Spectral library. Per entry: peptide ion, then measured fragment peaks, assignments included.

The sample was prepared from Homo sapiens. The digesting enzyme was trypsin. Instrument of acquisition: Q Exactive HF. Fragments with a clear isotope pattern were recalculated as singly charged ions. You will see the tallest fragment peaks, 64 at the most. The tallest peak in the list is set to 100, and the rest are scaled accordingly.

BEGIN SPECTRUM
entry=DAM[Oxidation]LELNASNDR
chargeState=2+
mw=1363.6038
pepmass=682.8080
102.055, 7.1 <imm. E>
110.071, 7.3
120.048, 17.5
120.081, 9.7
123.080, 7.9
129.102, 15.4
130.086, 4.9
136.076, 11.9
147.113, 6.4
169.086, 5.7
173.056, 5.7
175.119, 34.5 <y1>
187.071, 16.1 <b2>
193.097, 18.6
197.128, 5.0
199.180, 6.3
201.123, 4.8
213.164, 15.2
213.171, 22.0
215.139, 12.3 <internal LE-CO>
219.080, 8.0 <internal AM[Oxidation]>
221.092, 11.3
233.132, 14.2 <internal M[Oxidation]L-CO>
243.133, 6.4 <internal LE>
261.126, 8.8 <internal M[Oxidation]L>
270.108, 9.4 <b3-CH4SO>
290.145, 5.4 <y2>
302.098, 6.0
308.123, 5.0
316.096, 7.1 <b3-H2O>
326.171, 6.6
334.106, 86.3 <b3>
352.197, 5.8
385.134, 6.2
390.169, 13.5 <internal M[Oxidation]LE>
397.208, 5.3
404.189, 5.2 <y3>
419.196, 5.0 <a4>
447.190, 15.0 <b4>
491.220, 32.9 <y4>
512.234, 7.9 <b5-CH4SO>
562.257, 30.6 <y5>
576.233, 13.7 <b5>
577.295, 11.7
579.280, 8.3
625.318, 5.2 <b6-CH4SO>
650.318, 7.0
659.273, 6.3 <y6-NH3>
676.301, 72.5 <y6>
678.341, 19.8
772.357, 5.1 <y7-NH3>
789.384, 100.0 <y7>
825.408, 8.6
862.452, 12.5
895.434, 8.9
900.415, 7.0 <y8-H2O>
901.405, 6.8 <y8-NH3>
912.440, 10.1
913.445, 11.2
918.427, 97.4 <y8>
961.520, 5.6
1031.511, 87.5 <y9>
1122.561, 4.7
1300.611, 24.1
END SPECTRUM
Reliability: confident